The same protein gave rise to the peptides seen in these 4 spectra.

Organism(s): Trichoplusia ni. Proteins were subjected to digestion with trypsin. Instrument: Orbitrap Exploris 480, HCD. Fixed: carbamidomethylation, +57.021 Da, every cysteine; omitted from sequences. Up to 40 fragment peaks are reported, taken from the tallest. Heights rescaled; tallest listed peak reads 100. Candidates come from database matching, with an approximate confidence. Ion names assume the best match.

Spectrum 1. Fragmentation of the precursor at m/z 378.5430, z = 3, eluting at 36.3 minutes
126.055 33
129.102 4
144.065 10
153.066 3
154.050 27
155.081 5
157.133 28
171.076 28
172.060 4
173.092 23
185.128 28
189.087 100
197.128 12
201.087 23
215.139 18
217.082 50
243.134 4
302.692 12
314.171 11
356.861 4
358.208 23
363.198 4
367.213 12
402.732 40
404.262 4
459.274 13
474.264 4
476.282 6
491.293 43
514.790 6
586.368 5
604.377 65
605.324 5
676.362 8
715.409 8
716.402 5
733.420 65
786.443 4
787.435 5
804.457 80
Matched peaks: 404.262: y3 +RTK, 491.293: y4 +S, 604.377: y5 +L, 302.692: y5(2+), 733.420: y6 +E, 367.213: y6(2+), 804.457: y7 +A, 402.732: y7(2+), 459.274: y8(2+) +I, 217.082: b2 +SE, 129.102: y1-H2O, 474.264: y4-NH3, 586.368: y5-H2O, 715.409: y6-H2O, 358.208: y6-H2O(2+), 786.443: y7-H2O, 787.435: y7-NH3, 514.790: y9-H2O(2+), 189.087: a2, 157.133: int(IA-CO), 173.092: int(AE-CO), 185.128: int(IA), 201.087: int(AE), 215.139: int(EI-CO), 243.134: int(EI), 314.171: int(EIA)
Likeliest peptide: SEIAELSRTK [99%]

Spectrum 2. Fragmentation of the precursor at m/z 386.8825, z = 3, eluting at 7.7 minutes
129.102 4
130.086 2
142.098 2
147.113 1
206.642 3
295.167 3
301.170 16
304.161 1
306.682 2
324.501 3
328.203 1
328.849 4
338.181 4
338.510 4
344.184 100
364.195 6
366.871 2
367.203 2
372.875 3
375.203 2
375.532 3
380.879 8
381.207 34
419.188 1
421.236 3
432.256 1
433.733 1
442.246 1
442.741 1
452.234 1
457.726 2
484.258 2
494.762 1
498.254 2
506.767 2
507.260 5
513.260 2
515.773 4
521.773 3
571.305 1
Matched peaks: 147.113: y1 +K, 432.256: y3 +RE, 452.234: y7(2+), 206.642: b3(2+) +VRR, 306.682: b5(2+) +AE, 364.195: b6(2+) +D, 442.246: b7(2+) +R, 506.767: b8(2+) +E, 129.102: y1-H2O, 130.086: y1-NH3, 521.773: y8-NH3(2+), 433.733: b7-NH3(2+), 498.254: b8-NH3(2+), 380.879: p-H2O(3+), 381.207: p-NH3(3+)
Likeliest peptide: VRRAEDREK [99%]

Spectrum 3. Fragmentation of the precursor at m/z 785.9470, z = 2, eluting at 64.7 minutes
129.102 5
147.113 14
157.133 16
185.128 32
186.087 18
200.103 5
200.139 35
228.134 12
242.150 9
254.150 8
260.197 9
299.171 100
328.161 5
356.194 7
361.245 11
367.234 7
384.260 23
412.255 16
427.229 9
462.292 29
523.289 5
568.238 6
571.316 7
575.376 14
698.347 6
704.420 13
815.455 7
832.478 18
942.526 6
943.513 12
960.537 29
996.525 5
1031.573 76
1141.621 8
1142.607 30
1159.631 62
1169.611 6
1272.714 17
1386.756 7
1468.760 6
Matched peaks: 147.113: y1 +K, 260.197: y2 +L, 361.245: y3 +T, 462.292: y4 +T, 575.376: y5 +I, 704.420: y6 +E, 832.478: y7 +Q, 960.537: y8 +Q, 1031.573: y9 +A, 1159.631: y10 +Q, 1272.714: y11 +I, 1386.756: y12 +N, 185.128: b2 +IA, 299.171: b3 +N, 412.255: b4 +I, 129.102: y1-H2O, 815.455: y7-NH3, 942.526: y8-H2O, 943.513: y8-NH3, 1141.621: y10-H2O, 1142.607: y10-NH3, 571.316: y10-H2O(2+), 523.289: b5-NH3, 157.133: a2, 384.260: a4, 186.087: int(AN), 200.103: int(QA), 200.139: int(NI-CO), 228.134: int(NI), 242.150: int(IQ), 328.161: int(QAQ), 356.194: int(NIQ), 427.229: int(ANIQ)
Likeliest peptide: IANIQAQQEITTLK [99%]

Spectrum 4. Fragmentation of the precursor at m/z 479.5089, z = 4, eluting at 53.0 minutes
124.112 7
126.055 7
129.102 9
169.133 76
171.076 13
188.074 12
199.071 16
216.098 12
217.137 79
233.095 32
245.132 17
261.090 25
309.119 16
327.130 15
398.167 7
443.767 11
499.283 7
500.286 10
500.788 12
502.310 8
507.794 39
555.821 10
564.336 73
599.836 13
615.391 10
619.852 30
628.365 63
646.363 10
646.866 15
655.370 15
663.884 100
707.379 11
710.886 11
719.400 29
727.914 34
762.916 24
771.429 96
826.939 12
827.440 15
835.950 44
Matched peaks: 502.310: y4, 615.391: y5 +L, 443.767: y7(2+) +RD, 507.794: y8(2+) +Q, 564.336: y9(2+) +L, 628.365: y10(2+) +Q, 663.884: y11(2+) +A, 727.914: y12(2+) +Q, 771.429: y13(2+) +S, 835.950: y14(2+) +E, 245.132: b2 +IM, 129.102: y1-H2O, 499.283: y8-NH3(2+), 555.821: y9-NH3(2+), 619.852: y10-NH3(2+), 655.370: y11-NH3(2+), 719.400: y12-NH3(2+), 762.916: y13-NH3(2+), 826.939: y14-H2O(2+), 827.440: y14-NH3(2+), 217.137: a2, 216.098: int(SQ), 233.095: int(ME-CO), 261.090: int(ME)
Likeliest peptide: IMESQAQLQRDLQRAK [99%]

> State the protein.
Dynactin subunit 1 (LOC113492373, A0A7E5VBP3).

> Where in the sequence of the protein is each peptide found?
IANIQAQQEITTLK (203-216), VRRAEDREK (231-239), IMESQAQLQRDLQRAK (260-275), SEIAELSRTK (401-410).

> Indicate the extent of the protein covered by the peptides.
Coverage 4% (49/1127 residues).